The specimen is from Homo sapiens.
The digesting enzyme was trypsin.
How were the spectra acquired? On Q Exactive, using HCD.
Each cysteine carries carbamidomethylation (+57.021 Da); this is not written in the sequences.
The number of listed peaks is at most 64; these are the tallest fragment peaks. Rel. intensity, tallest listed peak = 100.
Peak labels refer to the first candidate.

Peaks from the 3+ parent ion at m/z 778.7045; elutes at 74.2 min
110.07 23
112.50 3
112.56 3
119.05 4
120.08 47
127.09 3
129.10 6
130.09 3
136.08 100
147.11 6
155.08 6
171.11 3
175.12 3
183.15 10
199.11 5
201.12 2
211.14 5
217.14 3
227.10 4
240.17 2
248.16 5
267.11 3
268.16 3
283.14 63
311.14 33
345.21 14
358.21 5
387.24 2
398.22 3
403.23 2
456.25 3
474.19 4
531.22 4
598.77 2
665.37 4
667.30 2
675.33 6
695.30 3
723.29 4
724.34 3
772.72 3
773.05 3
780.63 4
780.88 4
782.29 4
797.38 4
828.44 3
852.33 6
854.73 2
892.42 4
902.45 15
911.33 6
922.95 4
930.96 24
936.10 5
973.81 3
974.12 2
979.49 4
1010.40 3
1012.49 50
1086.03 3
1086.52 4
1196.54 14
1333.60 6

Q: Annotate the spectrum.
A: immonium Y at 136.08, a2+ at 283.14, y17++ at 1012.49, immonium F at 120.08, b2+ at 311.14, y16++ at 930.96, immonium H at 110.07, y15++ at 902.45, y3+ at 345.21, y10+ at 1196.54, PI-CO internal at 183.15, y1+ at 147.11, y11+ at 1333.60, y1-H2O+ at 129.10, y17+++ at 675.33, GP internal at 155.08, PIF internal at 358.21, PI internal at 211.14, PT internal at 199.11, y2+ at 248.16, PE internal at 227.10, PEETEH internal at 723.29, b4+ at 531.22, y13++ at 797.38, GPI internal at 268.16, GP-CO internal at 127.09, PT-CO internal at 171.11, y1-NH3+ at 130.09, EH internal at 267.11, FIH internal at 398.22, y18++ at 1086.03, y4-H2O+ at 456.25, y11++ at 667.30, y10++ at 598.77

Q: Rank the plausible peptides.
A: {"YFYGPIFIHPEETEHEPTK": "99%"}